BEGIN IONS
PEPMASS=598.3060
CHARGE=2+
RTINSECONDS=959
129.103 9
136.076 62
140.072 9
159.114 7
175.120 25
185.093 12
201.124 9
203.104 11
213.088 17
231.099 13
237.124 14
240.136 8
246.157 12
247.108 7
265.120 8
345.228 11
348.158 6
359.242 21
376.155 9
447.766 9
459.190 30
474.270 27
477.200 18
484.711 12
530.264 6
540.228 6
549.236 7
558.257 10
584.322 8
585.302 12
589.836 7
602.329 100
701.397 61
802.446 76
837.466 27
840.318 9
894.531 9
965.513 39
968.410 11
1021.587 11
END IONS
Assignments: y1 (175.120) | y2 (246.157) | y3 (345.228) | y4 (474.270) | y5 (602.329) | y6 (701.397) | y7 (802.446) | y8 (965.513) | b2 (231.099) | y5-H2O (584.322) | y5-NH3 (585.302) | b2-H2O (213.088) | b3-H2O (376.155) | b4-H2O (477.200) | a2 (203.104) | int. TV (201.124) | int. TY-CO (237.124) | int. TY-H2O (247.108) | int. TY (265.120) | Y immonium (136.076)
Best candidate: ETYTVQEVAR (99%)
Matched intensity: 70%
Bonds covered: 8 of 9
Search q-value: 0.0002
Order not fixed by the main ion series: E1-T2

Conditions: Experimental condition: material: cells; genotype: wild type; treatment: electron donor: ethanol; dose: 20 mM; medium: sulfate basal medium with cobalt and vitamin B12; time: mid-exponential phase. Protease for the digest: trypsin. Which instrument and fragmentation? Orbitrap Exploris 480 and HCD.